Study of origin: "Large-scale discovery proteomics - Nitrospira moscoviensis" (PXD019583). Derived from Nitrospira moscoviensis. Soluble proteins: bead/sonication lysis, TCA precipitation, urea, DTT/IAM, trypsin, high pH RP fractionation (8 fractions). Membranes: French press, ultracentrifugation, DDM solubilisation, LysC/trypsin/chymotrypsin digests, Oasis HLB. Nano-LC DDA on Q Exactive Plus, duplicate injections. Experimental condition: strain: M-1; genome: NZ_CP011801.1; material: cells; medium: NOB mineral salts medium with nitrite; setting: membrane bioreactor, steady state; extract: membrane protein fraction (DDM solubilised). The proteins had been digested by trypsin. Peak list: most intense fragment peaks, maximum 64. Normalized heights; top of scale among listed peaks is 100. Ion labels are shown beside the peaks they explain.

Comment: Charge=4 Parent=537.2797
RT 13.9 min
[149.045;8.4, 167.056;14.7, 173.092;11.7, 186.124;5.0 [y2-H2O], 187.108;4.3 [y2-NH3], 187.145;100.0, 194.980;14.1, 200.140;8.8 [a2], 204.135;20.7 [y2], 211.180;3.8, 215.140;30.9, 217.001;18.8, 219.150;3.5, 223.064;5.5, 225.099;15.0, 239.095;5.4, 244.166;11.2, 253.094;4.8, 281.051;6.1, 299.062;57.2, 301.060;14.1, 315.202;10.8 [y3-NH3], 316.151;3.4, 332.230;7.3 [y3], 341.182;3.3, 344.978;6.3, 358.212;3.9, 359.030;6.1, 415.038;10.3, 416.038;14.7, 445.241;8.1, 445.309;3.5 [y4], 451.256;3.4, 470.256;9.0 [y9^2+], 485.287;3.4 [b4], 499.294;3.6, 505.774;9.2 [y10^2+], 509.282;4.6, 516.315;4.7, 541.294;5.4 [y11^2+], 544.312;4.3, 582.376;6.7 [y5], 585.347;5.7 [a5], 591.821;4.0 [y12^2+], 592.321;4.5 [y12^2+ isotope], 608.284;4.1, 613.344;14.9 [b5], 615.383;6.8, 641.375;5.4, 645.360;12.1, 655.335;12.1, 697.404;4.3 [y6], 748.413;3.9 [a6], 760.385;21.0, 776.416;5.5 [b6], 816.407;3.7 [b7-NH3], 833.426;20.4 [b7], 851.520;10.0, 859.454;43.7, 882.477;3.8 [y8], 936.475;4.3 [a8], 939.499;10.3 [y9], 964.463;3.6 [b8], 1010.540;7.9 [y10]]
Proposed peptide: NLRTQYGMTAAGGQDHLKGK, high
Mods: none
Formula: C90H148N30O29S
Calculated mass: 2145.0749 Da
Precursor mass error: +6.9 ppm
Bonds covered: 14 of 19
From protein: Serine-glyoxylate transaminase (sgaA, A0A0K2GGS4)
Organism: Nitrospira moscoviensis
Precursor neutral mass: 2145.090 Da
Stretches of unproven order: N1-T4, G13-Q14, G19-K20